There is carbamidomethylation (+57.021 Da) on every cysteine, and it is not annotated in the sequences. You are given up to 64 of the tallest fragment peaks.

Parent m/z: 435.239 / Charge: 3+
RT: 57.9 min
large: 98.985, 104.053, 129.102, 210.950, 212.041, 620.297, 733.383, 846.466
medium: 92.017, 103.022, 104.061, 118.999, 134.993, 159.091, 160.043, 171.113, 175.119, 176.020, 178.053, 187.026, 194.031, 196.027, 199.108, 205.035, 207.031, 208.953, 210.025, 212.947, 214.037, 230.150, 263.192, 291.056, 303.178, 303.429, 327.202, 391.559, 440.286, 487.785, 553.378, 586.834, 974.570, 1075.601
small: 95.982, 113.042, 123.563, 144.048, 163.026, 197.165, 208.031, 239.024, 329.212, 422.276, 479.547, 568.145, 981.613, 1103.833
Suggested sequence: MPTKLLWMQR (high, 99%)
PTMs: none | Formula: C59H98N16O13S2 | Calculated mass: 1302.6941 Da | Share of listed intensity explained: 39% | Cleavages seen: 8 of 9 | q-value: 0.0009 | Source protein: Ribosomal protein L19 (Dvir\GJ22263, B4LL16) | Measured neutral mass: 1302.695 Da
Assigned peaks: y1 = 175.119, y2 = 303.178, y4 = 620.297, y5 = 733.383, y6 = 846.466, y7 = 974.570, y7++ = 487.785, y8 = 1075.601, y9++ = 586.834, y9+++ = 391.559, int(PTK) = 327.202, int(PTKL) = 440.286, immonium M = 104.053, immonium W = 159.091

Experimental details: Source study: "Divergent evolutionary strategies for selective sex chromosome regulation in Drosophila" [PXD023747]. This sample is of Drosophila virilis origin. The sample: treatment: FLAG-only control pull-down; extract: anti-FLAG affinity purification, on-bead tryptic digest. The peptides result from digestion with trypsin. Fragmentation was carried out by HCD, with Q Exactive HF as the instrument.